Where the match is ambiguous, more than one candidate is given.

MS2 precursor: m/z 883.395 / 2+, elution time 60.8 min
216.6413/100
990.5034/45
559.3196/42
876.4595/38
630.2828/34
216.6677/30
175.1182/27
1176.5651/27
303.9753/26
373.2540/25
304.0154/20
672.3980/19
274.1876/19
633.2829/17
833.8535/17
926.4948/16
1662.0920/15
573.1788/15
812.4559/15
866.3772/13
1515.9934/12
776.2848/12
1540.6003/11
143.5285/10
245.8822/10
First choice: TDDSGNWNGM[Oxidation]IGEVVR
Confidence in the match: 99%
Calculated mass: 1764.7737 Da
Matched intensity: 46%
Cleavages seen: 8 of 15
Protein: Glutamate receptor (si:ch211-251b21.1, B8JLR6)
Protein positions: 75-90
Protein's organism: Danio rerio
Observed mass: 1764.775 Da
Order not fixed by the main ion series: T1-N6, G9-M10, G12-E13
Labelled peaks: y1 (175.1182), y2 (274.1876), y3 (373.2540), y5 (559.3196), y6 (672.3980), y8 (876.4595), y9 (990.5034), y10 (1176.5651), b7 (776.2848), y8-CH4SO (812.4559), b6-NH3 (573.1788)

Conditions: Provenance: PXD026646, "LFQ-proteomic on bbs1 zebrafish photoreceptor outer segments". Origin (species): Danio rerio. Sample conditions: material: photoreceptor outer segments (retina); genotype: bbs1 knockout; time: adult, 5 months; extract: sucrose gradient enriched outer segments. Proteins were cut into peptides with trypsin. Peptides were fragmented with HCD and the spectra were recorded on Q Exactive HF.